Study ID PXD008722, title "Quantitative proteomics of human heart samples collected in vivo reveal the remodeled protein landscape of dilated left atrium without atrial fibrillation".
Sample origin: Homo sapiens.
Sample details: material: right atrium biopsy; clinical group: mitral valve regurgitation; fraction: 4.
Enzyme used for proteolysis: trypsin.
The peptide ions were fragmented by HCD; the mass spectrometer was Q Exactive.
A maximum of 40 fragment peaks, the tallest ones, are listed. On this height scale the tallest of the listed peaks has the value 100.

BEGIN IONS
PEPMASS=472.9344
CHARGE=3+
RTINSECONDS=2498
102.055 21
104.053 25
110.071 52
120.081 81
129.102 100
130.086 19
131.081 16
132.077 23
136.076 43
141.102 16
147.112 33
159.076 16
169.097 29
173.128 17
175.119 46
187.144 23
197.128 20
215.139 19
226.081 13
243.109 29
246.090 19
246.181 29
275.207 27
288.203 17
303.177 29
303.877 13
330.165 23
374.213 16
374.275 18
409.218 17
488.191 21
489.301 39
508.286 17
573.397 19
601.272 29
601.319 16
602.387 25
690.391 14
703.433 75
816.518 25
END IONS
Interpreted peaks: y1 147.112; y2 275.207; y3 374.275; y4 489.301; y5 602.387; y6 703.433; y7 816.518; b2 243.109; b4 488.191; b5 601.272; y1-18 129.102; y1-17 130.086; b2-17 226.081; internal TLD 330.165; immonium M 104.053
Rank 1: NQMNLLTLDVKK 0.99
Modifications: none | Elemental formula: C61H109N17O19S | Theoretical neutral mass: 1415.7806 Da | Error: +0.5 ppm | Share of listed intensity explained: 44% | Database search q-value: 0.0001 | Source protein: Mitofusin-1 (MFN1, Q8IWA4) | Location: 385-396 | Residues whose order the peaks leave open: N1-Q2, M3-N4